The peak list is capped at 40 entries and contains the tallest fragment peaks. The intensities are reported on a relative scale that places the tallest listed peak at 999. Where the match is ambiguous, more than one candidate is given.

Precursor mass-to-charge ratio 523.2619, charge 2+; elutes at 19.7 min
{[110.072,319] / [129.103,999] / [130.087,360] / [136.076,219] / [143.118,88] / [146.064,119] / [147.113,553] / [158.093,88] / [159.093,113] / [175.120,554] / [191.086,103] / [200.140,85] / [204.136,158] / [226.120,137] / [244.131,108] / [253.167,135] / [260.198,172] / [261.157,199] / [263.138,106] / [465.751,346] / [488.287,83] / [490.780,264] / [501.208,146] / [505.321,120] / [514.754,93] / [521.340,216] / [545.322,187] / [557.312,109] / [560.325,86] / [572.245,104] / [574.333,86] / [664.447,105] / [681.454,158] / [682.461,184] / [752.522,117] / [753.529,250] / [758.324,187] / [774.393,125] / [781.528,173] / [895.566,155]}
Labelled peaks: {"175.120": "y1", "545.322": "y4", "774.393": "y6", "465.751": "y7++", "501.208": "b4", "572.245": "b5", "758.324": "b6", "158.093": "y1-NH3", "514.754": "prec-NH3++", "159.093": "W immonium"}
Peptide: DRNDAWIR (99%)
Modified residues: none; Calculated mass: 1044.5101 Da; Precursor error: -0.8 ppm; Explained intensity: 25%; Cleavages seen: 6 of 7; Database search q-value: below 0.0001; Measured neutral mass: 1044.509 Da

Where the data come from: Cleaved with trypsin. The data were collected using HCD fragmentation.